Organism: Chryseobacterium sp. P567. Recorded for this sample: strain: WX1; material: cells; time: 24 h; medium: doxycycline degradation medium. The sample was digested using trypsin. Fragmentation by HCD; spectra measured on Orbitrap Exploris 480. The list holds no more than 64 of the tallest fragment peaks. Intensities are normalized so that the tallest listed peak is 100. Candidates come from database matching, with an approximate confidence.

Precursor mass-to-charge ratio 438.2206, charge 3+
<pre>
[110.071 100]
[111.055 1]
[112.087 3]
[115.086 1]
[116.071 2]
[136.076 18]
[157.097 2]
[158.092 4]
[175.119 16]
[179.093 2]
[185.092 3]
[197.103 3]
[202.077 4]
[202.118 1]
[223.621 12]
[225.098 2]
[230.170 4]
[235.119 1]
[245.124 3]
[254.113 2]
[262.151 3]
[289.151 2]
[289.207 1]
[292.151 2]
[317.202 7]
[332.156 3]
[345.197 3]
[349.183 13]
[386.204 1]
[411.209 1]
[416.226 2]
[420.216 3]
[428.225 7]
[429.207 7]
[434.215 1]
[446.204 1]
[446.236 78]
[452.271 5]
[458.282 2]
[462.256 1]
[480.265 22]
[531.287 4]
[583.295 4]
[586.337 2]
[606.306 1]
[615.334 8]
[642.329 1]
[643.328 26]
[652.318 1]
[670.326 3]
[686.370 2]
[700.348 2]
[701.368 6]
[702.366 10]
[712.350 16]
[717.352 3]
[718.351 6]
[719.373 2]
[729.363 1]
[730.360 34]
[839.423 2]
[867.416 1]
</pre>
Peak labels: 175.119 -> y1 | 262.151 -> y2 | 349.183 -> y3 | 446.236 -> y4 | 223.621 -> y4^2 | 583.295 -> y5 | 292.151 -> y5^2 | 670.326 -> y6 | 317.202 -> b1 | 480.265 -> b2 | 643.328 -> b3 | 730.360 -> b4 | 867.416 -> b5 | 434.215 -> b5^2 | 158.092 -> y1-NH3 | 245.124 -> y2-NH3 | 332.156 -> y3-NH3 | 428.225 -> y4-H2O | 429.207 -> y4-NH3 | 652.318 -> y6-H2O | 462.256 -> b2-H2O | 712.350 -> b4-H2O | 289.207 -> a1 | 452.271 -> a2 | 615.334 -> a3 | 702.366 -> a4 | 839.423 -> a5 | 157.097 -> int PS-CO | 185.092 -> int PS | 197.103 -> int SH-CO | 225.098 -> int SH | 235.119 -> int HP | 110.071 -> imm H | 112.087 -> imm R-NH3 | 136.076 -> imm Y | 230.170 -> intact tag
Putative peptide: [TMT6plex]-SYYSHPSSR (confidence 0.99)
Modifications: a TMT 6/10/11-plex tag on the N-terminus
Molecular formula: C55[13C]4H86N15[15N]O18
Monoisotopic mass: 1311.6411 Da
Error: -0.8 ppm
Precursor neutral mass: 1311.640 Da